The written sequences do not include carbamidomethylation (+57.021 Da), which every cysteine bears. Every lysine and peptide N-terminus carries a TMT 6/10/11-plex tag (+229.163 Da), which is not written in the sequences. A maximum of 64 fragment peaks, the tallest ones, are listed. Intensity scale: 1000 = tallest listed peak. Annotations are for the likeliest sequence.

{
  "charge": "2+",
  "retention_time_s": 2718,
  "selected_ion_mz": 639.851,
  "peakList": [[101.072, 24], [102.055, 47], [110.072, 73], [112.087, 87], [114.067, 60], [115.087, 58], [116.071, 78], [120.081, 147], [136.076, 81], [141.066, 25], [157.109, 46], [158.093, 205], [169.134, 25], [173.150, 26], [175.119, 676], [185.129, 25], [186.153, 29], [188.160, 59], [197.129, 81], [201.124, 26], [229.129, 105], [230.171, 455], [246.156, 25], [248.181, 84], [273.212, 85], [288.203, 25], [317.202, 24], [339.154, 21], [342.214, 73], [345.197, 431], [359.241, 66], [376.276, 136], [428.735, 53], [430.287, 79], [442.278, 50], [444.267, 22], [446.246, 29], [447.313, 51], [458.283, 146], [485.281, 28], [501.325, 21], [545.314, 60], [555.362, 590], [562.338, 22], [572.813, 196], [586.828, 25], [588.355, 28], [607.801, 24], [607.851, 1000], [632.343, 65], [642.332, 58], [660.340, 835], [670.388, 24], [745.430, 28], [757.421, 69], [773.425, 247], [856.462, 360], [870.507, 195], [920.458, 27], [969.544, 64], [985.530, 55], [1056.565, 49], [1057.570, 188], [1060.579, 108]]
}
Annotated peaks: immonium R-NH3 (112.087), y1-H2O (157.109), y1-NH3 (158.093), y1 (175.119), y2-NH3 (229.129), cleaved tag (230.171), y2 (246.156), a1 (317.202), y3-NH3 (342.214), b1 (345.197), y3 (359.241), a2 (430.287), y4-CH4SO (442.278), b2 (458.283), b3 (545.314), y5-CH4SO (555.362), prec-CH4SO++ (607.851), a4 (632.343), b4-H2O (642.332), b4 (660.340), y6-CH4SO (670.388), a5 (745.430), y7-CH4SO (757.421), b5 (773.425), b6-CH4SO (856.462), y8-CH4SO (870.507), b6 (920.458), b7-CH4SO (969.544)
Ranked matches:
* DISDLM(ox)LAR, probability 0.99
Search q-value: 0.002
Species: Mus musculus
Precursor neutral mass: 1277.687 Da

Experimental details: Sample origin: Mus musculus. Sample conditions: strain: C57BL/6 background; material: tibialis anterior muscle; health: mixed: healthy and Duchenne muscular dystrophy models; multiplexed genotypes: wild type, mdx, mdx52 (3 mice each); fraction: IEF fraction 18. The protease here was trypsin. Which instrument and fragmentation? Q Exactive and HCD.